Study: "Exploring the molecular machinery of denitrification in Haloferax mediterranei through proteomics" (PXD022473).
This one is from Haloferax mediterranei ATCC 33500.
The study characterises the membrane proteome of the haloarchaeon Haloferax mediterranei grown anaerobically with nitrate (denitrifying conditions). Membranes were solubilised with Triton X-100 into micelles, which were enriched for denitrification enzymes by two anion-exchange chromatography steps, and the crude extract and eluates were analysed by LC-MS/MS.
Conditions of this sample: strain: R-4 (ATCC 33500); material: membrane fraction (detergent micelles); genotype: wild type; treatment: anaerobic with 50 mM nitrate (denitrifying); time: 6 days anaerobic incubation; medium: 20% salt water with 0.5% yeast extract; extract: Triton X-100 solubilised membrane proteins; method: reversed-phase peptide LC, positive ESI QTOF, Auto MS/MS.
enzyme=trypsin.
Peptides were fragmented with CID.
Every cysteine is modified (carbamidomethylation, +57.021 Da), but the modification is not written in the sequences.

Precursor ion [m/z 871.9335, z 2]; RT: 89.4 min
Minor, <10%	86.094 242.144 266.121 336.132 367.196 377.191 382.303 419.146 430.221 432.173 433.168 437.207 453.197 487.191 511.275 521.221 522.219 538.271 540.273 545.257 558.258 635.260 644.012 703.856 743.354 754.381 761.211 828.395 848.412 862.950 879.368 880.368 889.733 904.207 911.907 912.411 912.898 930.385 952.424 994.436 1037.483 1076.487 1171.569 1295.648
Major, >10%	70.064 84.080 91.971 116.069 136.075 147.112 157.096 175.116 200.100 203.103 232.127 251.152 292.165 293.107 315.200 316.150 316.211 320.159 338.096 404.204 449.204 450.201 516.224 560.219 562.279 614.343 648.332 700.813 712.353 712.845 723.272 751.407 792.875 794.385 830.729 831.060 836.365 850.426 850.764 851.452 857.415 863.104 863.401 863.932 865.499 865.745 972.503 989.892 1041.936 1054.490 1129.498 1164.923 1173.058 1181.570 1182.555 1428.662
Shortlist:
#1 [Carbamyl]-LYELDSDIHLADPAK [85%]
PTMs: carbamylation on the N-terminus | Chemical formula: C77H119N19O27 | Calculated mass: 1741.8523 Da | Mass error: +0.1 ppm | Backbone bonds with an ion: 10 of 14 | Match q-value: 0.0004 | From protein: ABC transporter substrate-binding protein (HFX_1687, I3R583) | Residues: 132-146 | Measured neutral mass: 1741.852 Da | Stretches of unproven order: D5-D7, L10-A11, P13-A14
Identified fragments: [(70.06, "Imm-P"), (84.08, "Imm-K-NH3"), (86.09, "Imm-L/I"), (136.08, "Imm-Y"), (147.11, "y1"), (157.10, "b1"), (292.17, "a2"), (315.20, "y3"), (316.15, "LDS internal"), (320.16, "b2"), (367.20, "y7-H2O 2+"), (430.22, "y4"), (449.20, "b3"), (521.22, "YELD internal"), (562.28, "b4"), (614.34, "y6"), (712.35, "y13 2+"), (751.41, "y7"), (879.37, "b7"), (880.37, "b7 13C"), (1129.50, "b9"), (1181.57, "y11"), (1428.66, "b12")]